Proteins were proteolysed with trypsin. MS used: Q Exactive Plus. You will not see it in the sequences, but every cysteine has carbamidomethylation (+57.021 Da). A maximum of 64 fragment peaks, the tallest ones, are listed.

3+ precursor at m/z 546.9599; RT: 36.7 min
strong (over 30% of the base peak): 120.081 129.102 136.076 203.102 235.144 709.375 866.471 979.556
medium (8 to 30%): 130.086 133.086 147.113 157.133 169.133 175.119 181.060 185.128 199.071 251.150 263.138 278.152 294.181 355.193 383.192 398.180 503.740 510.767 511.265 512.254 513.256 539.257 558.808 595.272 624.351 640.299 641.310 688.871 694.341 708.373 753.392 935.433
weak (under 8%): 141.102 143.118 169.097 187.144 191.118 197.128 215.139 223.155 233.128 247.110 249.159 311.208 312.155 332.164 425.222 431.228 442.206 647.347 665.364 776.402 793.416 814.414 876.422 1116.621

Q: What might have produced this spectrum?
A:
  VYPYHLLITSNYR (confident)

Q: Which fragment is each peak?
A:
- 136.076: imm Y
- 235.144: a2+
- 866.471: y7+
- 979.556: y8+
- 753.392: y6+
- 640.299: y5+
- 511.265: int. PYHL
- 398.180: int. PYH
- 558.808: y9++
- 263.138: b2+
- 688.871: y11++
- 175.119: y1+
- 624.351: int. PYHLL
- 539.257: y4+
- 425.222: y7-NH3++
- 1116.621: y9+